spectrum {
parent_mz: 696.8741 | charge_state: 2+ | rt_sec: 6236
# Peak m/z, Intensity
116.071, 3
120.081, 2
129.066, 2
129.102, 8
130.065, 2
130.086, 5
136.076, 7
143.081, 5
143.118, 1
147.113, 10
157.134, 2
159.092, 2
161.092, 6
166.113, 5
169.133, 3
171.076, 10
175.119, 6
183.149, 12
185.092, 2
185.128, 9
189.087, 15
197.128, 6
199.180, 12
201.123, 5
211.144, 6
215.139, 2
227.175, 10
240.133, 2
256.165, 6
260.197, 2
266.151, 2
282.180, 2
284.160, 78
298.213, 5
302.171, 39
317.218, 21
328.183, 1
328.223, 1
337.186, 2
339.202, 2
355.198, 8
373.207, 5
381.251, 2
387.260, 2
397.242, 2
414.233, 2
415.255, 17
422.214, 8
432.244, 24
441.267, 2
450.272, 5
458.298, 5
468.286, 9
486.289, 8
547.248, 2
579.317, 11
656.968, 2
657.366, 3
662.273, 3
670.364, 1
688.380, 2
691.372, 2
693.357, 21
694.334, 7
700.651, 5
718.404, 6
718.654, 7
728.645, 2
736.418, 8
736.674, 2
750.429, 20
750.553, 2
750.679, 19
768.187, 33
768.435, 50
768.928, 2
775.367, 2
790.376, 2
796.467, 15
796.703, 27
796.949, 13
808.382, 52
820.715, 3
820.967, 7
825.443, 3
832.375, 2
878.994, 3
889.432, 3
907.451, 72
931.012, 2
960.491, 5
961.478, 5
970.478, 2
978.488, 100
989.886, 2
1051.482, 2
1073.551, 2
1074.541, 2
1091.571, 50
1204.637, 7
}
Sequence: STILAVDNFN(+0.98)GIK
ID confidence: near certain
Mods: deamidation on N10; Calculated monoisotopic mass: 1391.7296 Da; Precursor mass error: +2.9 ppm; Bond coverage: 11 of 12; Species: Homo sapiens; Precursor neutral mass: 1391.734 Da
Peak labels: y1 (147.113); y2 (260.197); y3 (317.218); y4 (432.244); y5 (579.317); y6 (693.357); y7 (808.382); y8 (907.451); y9 (978.488); y10 (1091.571); b2 (189.087); b3 (302.171); b4 (415.255); b5 (486.289); y1-H2O (129.102); y1-NH3 (130.086); y4-H2O (414.233); y7-H2O (790.376); y8-H2O (889.432); y10-NH3 (1074.541); b2-H2O (171.076); b3-H2O (284.160); b4-H2O (397.242); b5-H2O (468.286); a2 (161.092); a4 (387.260); a5 (458.298); LA-CO internal (157.134); LA internal (185.128); TI-H2O internal (197.128); IL-CO internal (199.180); TI internal (215.139); IL internal (227.175); ILA internal (298.213); TIL internal (328.223); immonium F (120.081)

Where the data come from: Sample: Homo sapiens. Sample details: strain: HEK293T; material: cells. Digestion protease: trypsin. Fragmentation by HCD.